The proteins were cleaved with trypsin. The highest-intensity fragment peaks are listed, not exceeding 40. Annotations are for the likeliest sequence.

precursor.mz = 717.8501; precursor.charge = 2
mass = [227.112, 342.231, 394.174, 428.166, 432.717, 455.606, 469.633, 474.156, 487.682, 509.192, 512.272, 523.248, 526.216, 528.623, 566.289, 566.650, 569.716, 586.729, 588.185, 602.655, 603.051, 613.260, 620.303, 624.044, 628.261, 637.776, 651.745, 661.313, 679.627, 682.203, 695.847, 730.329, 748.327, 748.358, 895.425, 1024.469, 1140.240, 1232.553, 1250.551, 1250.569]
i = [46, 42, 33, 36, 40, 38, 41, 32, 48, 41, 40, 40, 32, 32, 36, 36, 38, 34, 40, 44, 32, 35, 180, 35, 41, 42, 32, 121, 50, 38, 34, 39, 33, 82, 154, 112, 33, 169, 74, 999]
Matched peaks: 620.303 -> y6, 748.358 -> y7 +Q, 895.425 -> y8 +F, 1024.469 -> y9 +E, 1250.569 -> y11 +PE, 661.313 -> y12^2 +A, 1232.553 -> y11-H2O
Sequence: LAPEEFQVSSDGR, secure, 99%
Monoisotopic mass: 1433.6787 Da; Intensity explained: 59%; Cleavages seen: 6 of 12; Precursor neutral mass: 1433.686 Da; Order taken from the database: P3-E4, V8-R13